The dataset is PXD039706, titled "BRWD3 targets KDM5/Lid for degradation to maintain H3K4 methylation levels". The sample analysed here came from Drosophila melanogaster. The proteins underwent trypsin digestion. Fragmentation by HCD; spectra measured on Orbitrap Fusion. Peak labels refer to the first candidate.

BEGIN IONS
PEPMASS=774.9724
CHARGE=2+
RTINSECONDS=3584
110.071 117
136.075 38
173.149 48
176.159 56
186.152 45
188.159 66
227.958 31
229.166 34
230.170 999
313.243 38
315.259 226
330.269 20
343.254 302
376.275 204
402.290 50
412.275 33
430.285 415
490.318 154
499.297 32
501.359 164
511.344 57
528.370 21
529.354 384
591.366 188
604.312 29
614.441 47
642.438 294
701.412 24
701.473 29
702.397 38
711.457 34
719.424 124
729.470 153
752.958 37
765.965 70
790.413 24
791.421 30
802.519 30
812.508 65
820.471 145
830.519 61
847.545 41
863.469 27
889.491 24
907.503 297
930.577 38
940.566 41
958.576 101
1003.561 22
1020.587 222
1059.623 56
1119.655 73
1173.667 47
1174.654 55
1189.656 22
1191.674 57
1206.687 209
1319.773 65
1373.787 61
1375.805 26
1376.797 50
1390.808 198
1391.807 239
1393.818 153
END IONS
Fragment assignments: 376.275: y1 +K(+229.16); 490.318: y2 +N; 591.366: y3 +T; 719.424: y4 +Q; 820.471: y5 +T; 907.503: y6 +S; 1020.587: y7 +L; 1119.655: y8 +V; 1206.687: y9 +S; 343.254: b1 +(+229.16)-L; 430.285: b2 +S; 529.354: b3 +V; 642.438: b4 +L; 729.470: b5 +S; 830.519: b6 +T; 958.576: b7 +Q; 1059.623: b8 +T; 1173.667: b9 +N; 701.412: y4-H2O; 702.397: y4-NH3; 889.491: y6-H2O; 1003.561: y7-NH3; 1189.656: y9-NH3; 412.275: b2-H2O; 511.344: b3-H2O; 711.457: b5-H2O; 812.508: b6-H2O; 940.566: b7-H2O; 315.259: a1; 402.290: a2; 501.359: a3; 614.441: a4; 701.473: a5; 802.519: a6; 930.577: a7; 765.965: prec-H2O 2+; 230.170: intact tag
Candidate: (+229.16)-LSVLSTQTNK(+229.16)
Estimated confidence: 99%
Formula: C62[13C]8H123N15[15N]2O21
Monoisotopic mass: 1547.9289 Da
Explained intensity: 77%
Protein: Lethal(2) giant larvae protein (l(2)gl, P08111)
Species: Drosophila melanogaster
Precursor neutral mass: 1547.930 Da
Order taken from the database: none